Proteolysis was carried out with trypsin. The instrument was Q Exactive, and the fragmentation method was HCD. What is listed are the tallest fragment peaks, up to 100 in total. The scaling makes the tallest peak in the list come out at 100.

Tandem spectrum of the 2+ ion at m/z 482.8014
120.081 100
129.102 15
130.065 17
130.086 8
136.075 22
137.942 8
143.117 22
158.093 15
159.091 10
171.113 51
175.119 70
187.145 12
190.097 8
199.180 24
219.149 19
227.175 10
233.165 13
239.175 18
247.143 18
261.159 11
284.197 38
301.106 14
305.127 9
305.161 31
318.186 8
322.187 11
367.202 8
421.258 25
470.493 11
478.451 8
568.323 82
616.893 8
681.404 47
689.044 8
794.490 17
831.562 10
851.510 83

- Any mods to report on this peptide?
  None to report.

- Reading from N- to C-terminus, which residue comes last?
  Arginine, i.e. R.

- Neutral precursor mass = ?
  963.588 Da; that is (m/z − 1.00728) times 2.

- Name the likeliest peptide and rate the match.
  LVAIFVFR (prob. 99%)

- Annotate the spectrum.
  120.081 [imm F], 143.117 [int. VA-CO], 158.093 [y1-NH3], 171.113 [int. VA], 175.119 [y1], 219.149 [int. FV-CO], 233.165 [int. IF-CO], 247.143 [int. FV], 261.159 [int. IF], 284.197 [b3], 305.161 [y2-NH3], 322.187 [y2], 421.258 [y3], 568.323 [y4], 681.404 [y5], 851.510 [y7]